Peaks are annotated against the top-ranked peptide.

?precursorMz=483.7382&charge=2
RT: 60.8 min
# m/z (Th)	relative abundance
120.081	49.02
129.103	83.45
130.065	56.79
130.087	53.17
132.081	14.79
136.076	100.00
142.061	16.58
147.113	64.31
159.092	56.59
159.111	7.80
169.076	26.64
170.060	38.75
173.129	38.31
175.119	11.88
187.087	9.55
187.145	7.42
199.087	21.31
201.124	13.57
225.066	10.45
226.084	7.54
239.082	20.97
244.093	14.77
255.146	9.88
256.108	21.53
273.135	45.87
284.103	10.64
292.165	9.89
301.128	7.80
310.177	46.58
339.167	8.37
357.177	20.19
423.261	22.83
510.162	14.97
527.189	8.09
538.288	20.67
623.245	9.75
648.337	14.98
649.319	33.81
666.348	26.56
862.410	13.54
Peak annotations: 147.11 y1 +K, 310.18 y2 +Y, 423.26 y3 +L, 538.29 y4 +D, 666.35 y5 +Q, 301.13 b2 +NW, 129.10 y1-H2O, 130.09 y1-NH3, 292.17 y2-H2O, 648.34 y5-H2O, 649.32 y5-NH3, 284.10 b2-NH3, 527.19 b4-NH3, 273.14 a2, 244.09 QD internal, 357.18 QDL internal, 136.08 Imm-Y, 159.09 Imm-W
Putative peptide: NWQDLYK (0.99)
PTMs: none
Chemical formula: C45H63N11O13
Calculated mass: 965.4607 Da
Precursor error: +1.2 ppm
Backbone bonds with an ion: 5 of 6
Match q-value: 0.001
Order not fixed by the main ion series: N1-W2

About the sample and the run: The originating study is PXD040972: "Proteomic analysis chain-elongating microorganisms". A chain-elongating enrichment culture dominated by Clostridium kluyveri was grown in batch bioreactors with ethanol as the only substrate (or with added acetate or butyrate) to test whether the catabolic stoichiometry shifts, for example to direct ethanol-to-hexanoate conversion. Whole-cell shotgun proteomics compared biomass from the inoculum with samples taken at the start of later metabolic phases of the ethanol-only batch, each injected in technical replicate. Cell pellets lysed by bead beating in TEAB/NaDOC/B-PER, TCA precipitation, reduction, alkylation, trypsin digestion, HLB SPE; nanoLC C18 (EASY-nLC 1200) with Q Exactive Plus Orbitrap, DDA top 10, label-free quantification. Proteolytic enzyme: trypsin. Fragmentation mode: HCD.